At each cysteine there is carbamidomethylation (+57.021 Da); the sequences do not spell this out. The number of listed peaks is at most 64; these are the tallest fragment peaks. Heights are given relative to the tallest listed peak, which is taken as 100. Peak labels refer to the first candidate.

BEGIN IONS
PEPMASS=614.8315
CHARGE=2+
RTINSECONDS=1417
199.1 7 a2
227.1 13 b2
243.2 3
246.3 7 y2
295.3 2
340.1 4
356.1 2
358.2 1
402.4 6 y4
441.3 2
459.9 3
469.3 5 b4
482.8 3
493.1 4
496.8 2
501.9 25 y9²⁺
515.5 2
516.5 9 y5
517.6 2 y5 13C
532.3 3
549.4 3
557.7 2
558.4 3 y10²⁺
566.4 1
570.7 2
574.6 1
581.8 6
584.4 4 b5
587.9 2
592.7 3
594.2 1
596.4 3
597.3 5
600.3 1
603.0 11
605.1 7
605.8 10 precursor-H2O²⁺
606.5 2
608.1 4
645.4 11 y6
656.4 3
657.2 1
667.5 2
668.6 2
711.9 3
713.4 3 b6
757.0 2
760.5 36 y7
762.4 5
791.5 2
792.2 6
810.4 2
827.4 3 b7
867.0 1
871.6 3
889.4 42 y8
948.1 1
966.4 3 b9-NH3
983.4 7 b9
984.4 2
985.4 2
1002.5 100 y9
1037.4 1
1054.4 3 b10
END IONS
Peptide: IILEDENGVAR
Confidence: 0.99
Modified residues: none
Elemental formula: C52H89N15O19
Theoretical neutral mass: 1227.6459 Da
Mass error: +2.1 ppm
Cleavages seen: 9 of 10
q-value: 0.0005

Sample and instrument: The study covers Acetobacterium wieringae and Anaerotignum neopropionicum DSM 3847. Cell pellets lysed in SDS buffer with sonication; 60 µg protein run shortly on SDS-PAGE, lane cut into four slices, reduced, alkylated, in-gel trypsin digested, C18 cleanup; nanoLC C18 reversed phase, LTQ-Orbitrap XL positive mode, data-dependent CID MS/MS, label-free quantitation. Sample details: strain: Acetobacterium wieringae strain JM + Anaerotignum neopropionicum DSM 3847; material: cell pellet; treatment: carbon monoxide with 20 mM acetate; medium: basal medium with 1 mM formate, 0.1 g/L yeast extract, 20 mM acetate, CO/N2/CO2 (50:30:20) headspace; time: day 15; extract: SDS lysate, in-gel trypsin digest; fraction: gel slice 3. Proteins were subjected to digestion with trypsin. Fragmentation type: CID. Low-resolution MS/MS; allow 0.5 m/z on fragment masses.